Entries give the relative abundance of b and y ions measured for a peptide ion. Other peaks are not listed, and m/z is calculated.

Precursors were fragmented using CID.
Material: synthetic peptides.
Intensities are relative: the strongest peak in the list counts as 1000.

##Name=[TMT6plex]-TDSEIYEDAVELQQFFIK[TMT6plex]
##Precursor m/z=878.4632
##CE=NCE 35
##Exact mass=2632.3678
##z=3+
 mass/charge    intensity          ion
======================================
     376.276         1000           y1
     392.252           94        y4 2+
     446.245           31           b2
     489.360          563           y2
     520.311          125        y6 2+
     533.277           94           b3
     576.853           94        y7 2+
     636.428          469           y3
     662.319           94           b4
     690.908          187        y9 2+
     775.404          187           b5
     783.497          875           y4
     783.940          156       y11 2+
     848.461          406       y12 2+
     929.993          219       y13 2+
     938.467           62           b6
     986.535           94       y14 2+
    1039.614          438           y6
    1067.509           94           b7
    1094.572          125       y16 2+
    1152.698          313           y7
    1182.536          250           b8
    1281.740          156           y8
    1352.642          344          b10
    1380.809          156           y9
    1481.684           62          b11
    1594.769          156          b12
    1722.827          125          b13
    1850.886           31          b14

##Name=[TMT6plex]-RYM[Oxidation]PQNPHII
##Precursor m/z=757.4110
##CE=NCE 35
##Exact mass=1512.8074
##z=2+
 mass/charge    intensity          ion
======================================
     382.245           40           y3
     386.271           10           b1
     461.244           20        b5 2+
     479.298          120           y4
     518.266           60        b6 2+
     549.335           30           b2
     564.779           10        y9 2+
     566.792           30        b7 2+
     593.341           10           y5
     635.322          990        b8 2+
     691.864         1000        b9 2+
     696.370          260           b3
     721.399          120           y6
     793.423           20           b4
     818.452           80           y7
     921.481           30           b5
     965.487           20           y8
    1035.524          170           b6
    1128.551           20           y9
    1269.636           30           b8

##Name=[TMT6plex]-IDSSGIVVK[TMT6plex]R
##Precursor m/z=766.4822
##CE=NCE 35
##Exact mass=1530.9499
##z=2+
 mass/charge    intensity          ion
======================================
     343.254          110           b1
     458.281          610           b2
     494.329           20        y7 2+
     532.377           60           y2
     537.845         1000        y8 2+
     545.313           40           b3
     595.359           60        y9 2+
     631.445           60           y3
     632.345          100           b4
     679.426          210        b9 2+
     689.367          400           b5
     730.514          320           y4
     802.451           80           b6
     843.598           60           y5
     900.619          120           y6
     901.519          150           b7
     987.651          180           y7
    1000.588           50           b8
    1074.683          640           y8
    1189.710          190           y9
    1357.846          190           b9

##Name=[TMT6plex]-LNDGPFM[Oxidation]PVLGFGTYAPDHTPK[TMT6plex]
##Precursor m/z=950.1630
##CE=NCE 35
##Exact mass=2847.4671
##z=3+
 mass/charge    intensity          ion
======================================
     343.254           40           b1
     356.221           20        y4 2+
     376.276          100           y1
     413.735           10        y5 2+
     457.297           40           b2
     462.261          130        y6 2+
     473.328          350           y2
     497.780           50        y7 2+
     572.324          460           b3
     574.376          100           y3
     579.311           60        y8 2+
     629.346           90           b4
     658.346           40       y10 2+
     711.435          150           y4
     731.880           50       y11 2+
     760.391           60       y12 2+
     816.933          140       y13 2+
     826.462           40           y5
     866.467           10       y14 2+
     873.467          160           b6
     914.993          140       y15 2+
     923.515         1000           y6
     988.511           10       y16 2+
     994.552          160           y7
    1020.502          340           b7
    1110.572           50       y18 2+
    1117.555           20           b8
    1138.056           70       b19 2+
    1139.082          430       y19 2+
    1157.615           70           y8
    1188.580          120       b20 2+
    1216.623          100           b9
    1253.617           30       y21 2+
    1258.663           40           y9
    1315.684          120          y10
    1329.707          120          b10
    1386.729           40          b11
    1462.753           10          y11
    1519.774           60          y12
    1533.797           30          b12
    1590.819           10          b13
    1632.858           10          y13
    1691.866           10          b14
    1854.930           20          b15
    1925.967           50          b16

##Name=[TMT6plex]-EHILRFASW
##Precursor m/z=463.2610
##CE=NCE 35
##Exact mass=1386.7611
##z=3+
 mass/charge    intensity          ion
======================================
     205.097          130           y1
     248.639           70        b2 2+
     292.129           90           y2
     305.182           70        b3 2+
     359.213           30           b1
     361.724           50        b4 2+
     363.166           30           y3
     390.214           10        y6 2+
     439.774           70        b5 2+
     446.756          120        y7 2+
     496.272          300           b2
     513.308           30        b6 2+
     548.827          250        b7 2+
     592.343         1000        b8 2+
     609.356           30           b3
     666.336           60           y5
     779.420          170           y6
     892.504           20           y7

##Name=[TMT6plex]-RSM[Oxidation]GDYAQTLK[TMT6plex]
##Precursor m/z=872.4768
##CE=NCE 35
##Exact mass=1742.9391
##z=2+
 mass/charge    intensity          ion
======================================
     376.276          140           y1
     386.271           50           b1
     489.360           70           y2
     590.407           90           y3
     628.301           20        b9 2+
     677.360           10           b4
     684.843           10       b10 2+
     718.466           30           y4
     789.503           40           y5
     792.387          560           b5
     952.567         1000           y6
     955.451           20           b6
    1026.488           10           b7
    1067.593           20           y7
    1124.615           20           y8
    1154.546           40           b8
    1255.594           20           b9
    1358.682           30          y10
    1368.678           60          b10